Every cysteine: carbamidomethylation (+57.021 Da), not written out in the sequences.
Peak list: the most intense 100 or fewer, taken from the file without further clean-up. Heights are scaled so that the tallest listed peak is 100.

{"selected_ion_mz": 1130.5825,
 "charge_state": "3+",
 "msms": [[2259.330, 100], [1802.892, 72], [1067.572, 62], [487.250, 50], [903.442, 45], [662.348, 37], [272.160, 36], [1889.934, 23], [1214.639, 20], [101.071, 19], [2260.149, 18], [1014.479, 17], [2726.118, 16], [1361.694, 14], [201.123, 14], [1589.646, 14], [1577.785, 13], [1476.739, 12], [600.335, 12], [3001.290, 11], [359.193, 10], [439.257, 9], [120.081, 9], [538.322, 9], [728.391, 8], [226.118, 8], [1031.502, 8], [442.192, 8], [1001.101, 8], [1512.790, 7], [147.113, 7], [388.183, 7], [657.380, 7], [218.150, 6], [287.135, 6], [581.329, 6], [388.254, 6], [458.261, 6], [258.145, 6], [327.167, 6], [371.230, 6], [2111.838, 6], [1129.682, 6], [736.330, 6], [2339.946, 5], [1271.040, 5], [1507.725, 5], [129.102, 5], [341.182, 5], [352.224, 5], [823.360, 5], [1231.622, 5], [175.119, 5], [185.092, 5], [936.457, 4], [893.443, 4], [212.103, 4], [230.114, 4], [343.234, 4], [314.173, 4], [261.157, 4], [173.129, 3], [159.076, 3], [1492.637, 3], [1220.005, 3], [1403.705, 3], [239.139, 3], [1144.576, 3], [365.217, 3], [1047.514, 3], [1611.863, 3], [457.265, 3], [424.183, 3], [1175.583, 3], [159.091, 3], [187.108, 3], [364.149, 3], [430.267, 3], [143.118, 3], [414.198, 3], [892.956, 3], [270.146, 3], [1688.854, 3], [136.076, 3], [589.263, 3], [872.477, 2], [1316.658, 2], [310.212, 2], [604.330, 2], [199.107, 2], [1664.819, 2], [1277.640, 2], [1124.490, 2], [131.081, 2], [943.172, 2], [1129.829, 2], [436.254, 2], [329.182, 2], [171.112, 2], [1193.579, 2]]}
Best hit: [+43.0058]-ITLSVTQSKPETGEVIGVFESIQPSDTDLGAK, 40% / other, 60%
Precursor neutral mass: 3388.726 Da
Ions assigned: 101.07: immonium Q, 120.08: immonium F, 129.10: a1, 147.11: y1, 201.12: y2-NH3, 218.15: y2, 258.15: b2, 343.23: a3, 371.23: b3, 388.25: y4, 430.27: a4, 458.26: b4, 604.33: y6, 903.44: y9, 1014.48: y10-NH3, 1031.50: y10, 1144.58: y11, 1231.62: y12, 1507.73: y14, 1577.79: b30-H2O++

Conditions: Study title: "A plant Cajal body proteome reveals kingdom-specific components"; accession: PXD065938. Organism(s): Nicotiana benthamiana. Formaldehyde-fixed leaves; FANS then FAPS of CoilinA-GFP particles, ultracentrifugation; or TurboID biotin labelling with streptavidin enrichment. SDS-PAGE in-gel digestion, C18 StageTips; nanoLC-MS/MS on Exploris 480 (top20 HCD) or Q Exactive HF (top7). Sample conditions: material: leaf nuclear fractions and isolated Cajal bodies; extract: fluorescence-activated sorted nuclei and particles, crosslink reversed; method: label-free, Orbitrap Exploris 480, top20 HCD; pooled peak list. Proteins were proteolysed with trypsin. Charge deconvolution was applied to those fragments whose charge was readable.